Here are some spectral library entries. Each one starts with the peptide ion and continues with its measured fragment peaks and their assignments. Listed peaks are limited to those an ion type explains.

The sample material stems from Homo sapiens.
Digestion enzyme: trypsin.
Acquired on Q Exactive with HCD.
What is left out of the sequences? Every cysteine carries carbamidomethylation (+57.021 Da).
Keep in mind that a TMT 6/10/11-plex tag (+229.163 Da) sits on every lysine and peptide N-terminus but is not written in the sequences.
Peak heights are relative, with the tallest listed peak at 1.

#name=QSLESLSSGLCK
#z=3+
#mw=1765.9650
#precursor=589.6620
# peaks
133.043 0.049 = imm. C(cam)
173.128 0.084 = SL-CO internal
201.124 0.044 = SL internal
230.170 0.897 = whole tag
268.657 0.086 = y2 2+
358.229 0.131 = b1
376.276 0.746 = y1
445.260 0.330 = b2
530.350 0.075 = a3
536.307 1.000 = y2
558.346 0.275 = b3
649.389 0.152 = y3
687.388 0.569 = b4
706.412 0.195 = y4
746.427 0.046 = a5
756.410 0.381 = b5-H2O
774.419 0.579 = b5
793.444 0.159 = y5
880.475 0.133 = y6
887.507 0.047 = b6
1043.564 0.040 = b8-H2O
1100.577 0.043 = b9-H2O
1118.589 0.049 = b9
Match confidence: 99%

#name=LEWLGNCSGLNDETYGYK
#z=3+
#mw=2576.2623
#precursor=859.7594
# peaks
133.043 0.088 = imm. C(cam)
136.076 0.191 = imm. Y
143.118 0.047 = LG-CO internal
159.092 0.040 = imm. W
171.113 0.033 = LG internal
172.072 0.036 = GN internal
230.077 0.114 = ND internal
230.171 0.794 = whole tag
245.077 0.041 = DE internal
287.081 0.038 = CSG-H2O internal
305.090 0.031 = CSG internal
315.260 0.121 = a1
343.161 0.035 = LND internal
343.254 0.250 = b1
359.121 0.039 = NDE internal
376.276 0.920 = y1
444.302 0.085 = a2
472.297 0.654 = b2
539.341 0.385 = y2
596.361 1.000 = y3
630.382 0.153 = a3
658.377 0.688 = b3
743.464 0.082 = a4
759.425 0.573 = y4
771.461 0.545 = b4
828.480 0.281 = b5
914.532 0.039 = a6
942.524 0.270 = b6
971.511 0.042 = y6-H2O
989.513 0.111 = y6
1074.566 0.115 = a7
1102.560 0.149 = b7
1104.541 0.136 = y7
1189.592 0.081 = b8
1218.591 0.098 = y8
1229.584 0.048 = b9-NH3
1246.607 0.209 = b9
1359.692 0.090 = b10
Match confidence: 99%

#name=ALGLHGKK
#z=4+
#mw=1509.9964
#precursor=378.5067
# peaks
195.088 0.028 = HG internal
230.170 0.627 = whole tag
273.212 0.105 = a1
301.207 0.303 = b1
309.876 0.316 = y4 3+
367.270 0.092 = y2 2+
376.276 0.285 = y1
386.296 0.082 = a2
395.781 0.985 = y3 2+
414.292 0.248 = b2
415.290 0.067 = GK internal
443.318 0.037 = a3
464.311 0.348 = y4 2+
471.312 1.000 = b3
549.362 0.033 = y6 2+
556.402 0.257 = a4
584.397 0.317 = b4
Match confidence: 99%

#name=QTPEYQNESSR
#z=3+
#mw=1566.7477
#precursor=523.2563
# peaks
136.076 1.000 = imm. Y
158.092 0.139 = y1-NH3
175.119 0.287 = y1
181.097 0.101 = TP-H2O internal
199.108 0.061 = TP internal
226.081 0.031 = NE-H2O internal
227.102 0.104 = PE internal
230.170 0.516 = whole tag
244.093 0.034 = NE internal
262.150 0.107 = y2
292.128 0.040 = YQ internal
330.234 0.167 = a1
332.157 0.042 = y3-NH3
349.182 0.286 = y3
358.228 0.404 = b1
431.281 0.116 = a2
441.266 0.136 = b2-H2O
459.276 0.996 = b2
460.216 0.070 = y4-H2O
478.226 0.199 = y4
575.241 0.103 = y5-NH3
592.268 0.541 = y5
657.376 0.322 = a4
685.372 0.786 = b4
702.314 0.027 = y6-H2O
703.298 0.233 = y6-NH3
720.327 0.178 = y6
820.438 0.028 = a5
848.435 0.040 = b5
866.364 0.032 = y7-NH3
883.384 0.130 = y7
Match confidence: 99%